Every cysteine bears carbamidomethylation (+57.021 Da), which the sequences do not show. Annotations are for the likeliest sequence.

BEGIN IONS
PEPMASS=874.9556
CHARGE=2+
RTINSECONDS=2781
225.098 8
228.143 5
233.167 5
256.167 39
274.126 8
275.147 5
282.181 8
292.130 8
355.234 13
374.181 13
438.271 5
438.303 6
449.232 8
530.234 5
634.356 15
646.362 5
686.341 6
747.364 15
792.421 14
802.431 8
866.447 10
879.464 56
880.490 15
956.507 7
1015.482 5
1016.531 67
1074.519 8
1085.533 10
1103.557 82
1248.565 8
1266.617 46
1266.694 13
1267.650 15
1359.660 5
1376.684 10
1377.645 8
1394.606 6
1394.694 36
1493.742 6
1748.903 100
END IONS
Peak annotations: parent = 1748.903 | y10 = 1103.557 | y9 = 1016.531 | y8 = 879.464 | y11 = 1266.617 | b3 = 256.167 | y12 = 1394.694 | y13++ = 747.364 | y5 = 634.356 | y7 = 792.421 | b4 = 355.234 | parent-NH3++ = 866.447 | y10-H2O = 1085.533 | y12-H2O = 1376.684 | y12-NH3 = 1377.645 | int SH = 225.098 | int QY = 292.130 | y13 = 1493.742 | b6 = 646.362
What it could be:
1. VGVVQYSHSGTFQAIR [almost certain]
Modifications: none
Theoretical neutral mass: 1747.9006 Da
Precursor mass error: -2.2 ppm
Share of listed intensity explained: 77%
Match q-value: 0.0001

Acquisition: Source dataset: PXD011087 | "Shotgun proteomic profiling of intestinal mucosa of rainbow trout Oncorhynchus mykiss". The sample was taken from Oncorhynchus mykiss. Peptides were produced with trypsin as the protease. For these measurements the instrument was TripleTOF 5600.